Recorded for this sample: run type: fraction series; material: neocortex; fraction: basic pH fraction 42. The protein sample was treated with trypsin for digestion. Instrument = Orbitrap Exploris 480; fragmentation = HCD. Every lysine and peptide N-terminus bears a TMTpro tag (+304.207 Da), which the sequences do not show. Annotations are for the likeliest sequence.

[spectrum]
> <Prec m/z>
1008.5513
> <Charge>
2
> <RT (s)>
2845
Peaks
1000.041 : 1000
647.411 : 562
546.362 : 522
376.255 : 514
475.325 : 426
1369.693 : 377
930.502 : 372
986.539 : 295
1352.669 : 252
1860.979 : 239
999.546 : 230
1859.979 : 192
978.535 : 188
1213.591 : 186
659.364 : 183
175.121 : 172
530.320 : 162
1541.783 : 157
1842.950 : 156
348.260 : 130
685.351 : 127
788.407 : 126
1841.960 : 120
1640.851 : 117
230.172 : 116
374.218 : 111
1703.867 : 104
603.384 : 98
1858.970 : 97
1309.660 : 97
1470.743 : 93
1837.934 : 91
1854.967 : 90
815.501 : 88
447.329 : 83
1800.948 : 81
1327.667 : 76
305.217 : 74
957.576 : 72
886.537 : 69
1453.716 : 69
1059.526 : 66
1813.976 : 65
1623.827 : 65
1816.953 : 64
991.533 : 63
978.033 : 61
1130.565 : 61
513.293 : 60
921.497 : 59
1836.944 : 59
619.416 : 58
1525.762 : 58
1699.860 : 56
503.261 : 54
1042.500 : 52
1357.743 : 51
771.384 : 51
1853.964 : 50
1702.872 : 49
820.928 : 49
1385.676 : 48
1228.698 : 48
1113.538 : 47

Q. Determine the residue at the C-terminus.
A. Arginine, written R.

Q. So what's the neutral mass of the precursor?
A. It comes to 2015.088 Da, via (m/z − 1.00728) × 2.

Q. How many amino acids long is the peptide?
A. It contains 17 residues.

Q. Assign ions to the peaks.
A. {"1000.04": "parent-NH3²⁺", "647.41": "b4", "546.36": "b3", "376.26": "b1", "475.33": "b2", "1369.69": "y13", "1352.67": "y13-NH3", "999.55": "parent-H2O²⁺", "659.36": "y5", "175.12": "y1", "530.32": "y4", "1541.78": "y15", "348.26": "a1", "685.35": "y13²⁺", "788.41": "y6", "1640.85": "y16", "374.22": "y3", "1470.74": "y14", "815.50": "b6", "447.33": "a2", "305.22": "tag ion", "957.58": "b8", "886.54": "b7", "1453.72": "y14-NH3", "1059.53": "y9", "1623.83": "y16-NH3", "1130.57": "y10", "513.29": "y4-NH3", "921.50": "b16²⁺", "619.42": "a4", "1042.50": "y9-NH3", "1357.74": "b12", "820.93": "y16²⁺", "1228.70": "b11", "1113.54": "y10-NH3"}

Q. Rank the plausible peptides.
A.
* AVATPAAAAAEEERQAR, 99%